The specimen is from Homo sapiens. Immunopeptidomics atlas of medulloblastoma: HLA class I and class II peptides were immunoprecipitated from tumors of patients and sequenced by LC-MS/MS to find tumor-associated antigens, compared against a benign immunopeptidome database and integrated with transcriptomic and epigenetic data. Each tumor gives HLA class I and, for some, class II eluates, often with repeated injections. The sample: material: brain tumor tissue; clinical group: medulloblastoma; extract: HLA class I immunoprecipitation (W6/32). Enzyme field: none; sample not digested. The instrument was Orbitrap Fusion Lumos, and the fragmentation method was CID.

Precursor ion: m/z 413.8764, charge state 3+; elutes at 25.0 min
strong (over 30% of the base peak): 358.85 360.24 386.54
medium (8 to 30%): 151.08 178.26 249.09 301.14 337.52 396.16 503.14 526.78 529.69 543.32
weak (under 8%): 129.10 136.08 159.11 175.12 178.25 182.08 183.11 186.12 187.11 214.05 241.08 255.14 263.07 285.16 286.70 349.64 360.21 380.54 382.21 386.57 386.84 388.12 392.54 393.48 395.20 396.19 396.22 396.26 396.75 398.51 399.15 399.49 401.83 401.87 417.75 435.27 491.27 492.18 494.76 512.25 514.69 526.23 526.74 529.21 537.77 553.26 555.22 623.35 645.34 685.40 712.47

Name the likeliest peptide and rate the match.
{"EEM[Oxidation]DRKLRF": "99%"}

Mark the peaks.
435.27: y3
360.24: y5++
417.75: y6++
491.27: y7++
537.77: b8++
241.08: b2-H2O
388.12: b3-H2O
503.14: b4-H2O
392.54: parent-CH4SO+++